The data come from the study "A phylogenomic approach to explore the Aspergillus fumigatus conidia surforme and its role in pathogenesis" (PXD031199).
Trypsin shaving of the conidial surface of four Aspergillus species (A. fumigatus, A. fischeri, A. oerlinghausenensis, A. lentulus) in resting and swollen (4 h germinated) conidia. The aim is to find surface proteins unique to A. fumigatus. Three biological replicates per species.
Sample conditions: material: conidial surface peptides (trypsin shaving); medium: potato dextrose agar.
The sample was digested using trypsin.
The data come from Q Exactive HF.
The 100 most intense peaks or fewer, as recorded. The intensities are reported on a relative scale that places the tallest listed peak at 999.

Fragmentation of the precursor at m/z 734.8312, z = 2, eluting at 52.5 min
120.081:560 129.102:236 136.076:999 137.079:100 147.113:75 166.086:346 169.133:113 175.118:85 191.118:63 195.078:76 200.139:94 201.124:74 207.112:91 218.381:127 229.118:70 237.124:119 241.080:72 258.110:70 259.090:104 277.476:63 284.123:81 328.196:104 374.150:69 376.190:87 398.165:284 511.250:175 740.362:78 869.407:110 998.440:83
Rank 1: NPADITQEEYAAF [firm, 99%]
Chemical formula: C65H93N15O24
Calculated mass: 1467.6518 Da
Precursor mass error: -2.7 ppm
Explained intensity: 74%
Bond coverage: 7 of 12
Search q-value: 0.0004
Peak assignments: immonium F at 120.081 | immonium Y at 136.076 | immonium Y 13C at 137.079 | y(1) at 166.086 | b(2)-NH3 at 195.078 | DI-CO internal at 201.124 | DI internal at 229.118 | y(2) at 237.124 | EE-H2O internal at 241.080 | QE internal at 258.110 | EE internal at 259.090 | PAD internal at 284.123 | b(4) at 398.165 | b(5) at 511.250 | b(7) at 740.362 | b(8) at 869.407 | b(9) at 998.440